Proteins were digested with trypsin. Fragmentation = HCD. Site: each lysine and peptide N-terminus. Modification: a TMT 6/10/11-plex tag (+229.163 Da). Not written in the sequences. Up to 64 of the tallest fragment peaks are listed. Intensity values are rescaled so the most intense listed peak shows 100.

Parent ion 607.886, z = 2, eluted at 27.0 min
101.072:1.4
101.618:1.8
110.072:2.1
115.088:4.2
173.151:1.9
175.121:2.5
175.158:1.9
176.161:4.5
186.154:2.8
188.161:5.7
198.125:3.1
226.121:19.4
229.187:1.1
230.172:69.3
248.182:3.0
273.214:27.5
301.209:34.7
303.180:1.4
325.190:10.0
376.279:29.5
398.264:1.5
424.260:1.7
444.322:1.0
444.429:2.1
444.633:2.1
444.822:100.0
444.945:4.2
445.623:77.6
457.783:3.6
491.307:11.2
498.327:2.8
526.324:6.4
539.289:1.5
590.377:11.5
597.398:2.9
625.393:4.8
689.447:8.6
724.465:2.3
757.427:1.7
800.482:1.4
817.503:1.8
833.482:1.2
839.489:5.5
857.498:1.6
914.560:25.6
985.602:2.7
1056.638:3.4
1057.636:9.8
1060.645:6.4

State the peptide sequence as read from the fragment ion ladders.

The 2+ precursor at m/z 607.886 corresponds to a neutral mass of 1213.757 Da.

Beginning at water plus a proton (19.018), read the y ions from the C-terminus:
y1 376.279: +357.261 = K(+229.16)
y2 491.307: +115.028 = D
y3 590.377: +99.070 = V
y4 689.447: +99.070 = V
y5 817.503: +128.056 = Q
y6 914.560: +97.057 = P
What is left from the last y ion to MH+: 300.20 = A with the terminal +229.16

b series, N-terminal residue first, counted from a proton (1.007):
b1 301.209: +300.202 = A with the terminal +229.16
b2 398.264: +97.055 = P
b3 526.324: +128.060 = Q
b4 625.393: +99.069 = V
b5 724.465: +99.072 = V
b6 839.489: +115.024 = D
From the last b ion up to MH+ less water: 357.27 = K(+229.16)

APQVVDK is the matched peptide, and its calculated mass is 1213.744 Da.

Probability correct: 99%
Identified fragments:
101.072  imm. Q
230.172  cleaved tag
273.214  a1
301.209  b1
325.190  int PQV
376.279  y1
398.264  b2
424.260  int PQVV
457.783  y6++
491.307  y2
498.327  a3
526.324  b3
539.289  int PQVVD
590.377  y3
597.398  a4
625.393  b4
689.447  y4
724.465  b5
800.482  y5-NH3
817.503  y5
839.489  b6
914.560  y6